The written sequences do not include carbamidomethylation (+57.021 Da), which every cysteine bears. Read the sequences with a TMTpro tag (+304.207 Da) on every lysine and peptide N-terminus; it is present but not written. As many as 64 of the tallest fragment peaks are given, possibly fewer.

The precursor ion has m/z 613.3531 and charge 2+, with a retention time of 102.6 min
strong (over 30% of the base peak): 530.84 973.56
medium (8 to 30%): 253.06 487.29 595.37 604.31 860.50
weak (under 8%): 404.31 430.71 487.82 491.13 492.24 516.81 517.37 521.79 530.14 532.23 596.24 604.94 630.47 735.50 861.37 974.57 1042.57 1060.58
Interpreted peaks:
b6: 973.56
precursor-H2O 2+: 604.31
y2: 253.06
b5: 860.50
b3: 630.47
b6 M+1: 974.57
b7: 1060.58
b7-H2O: 1042.57
b2: 517.37
b1: 404.31
b5 M+1: 861.37
Call: VLIDDLSF
Confidence in the match: almost certain
Calculated monoisotopic mass: 1224.6926 Da
Backbone bonds with an ion: 6 of 7
Precursor neutral mass: 1224.692 Da
Order not fixed by the main ion series: none

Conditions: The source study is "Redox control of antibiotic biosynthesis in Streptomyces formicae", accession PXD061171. Sample: Streptomyces formicae. Peptides were generated by digestion with trypsin. MS2 spectra: CID, acquired on Orbitrap Eclipse. Fragment tolerance: 0.5 m/z.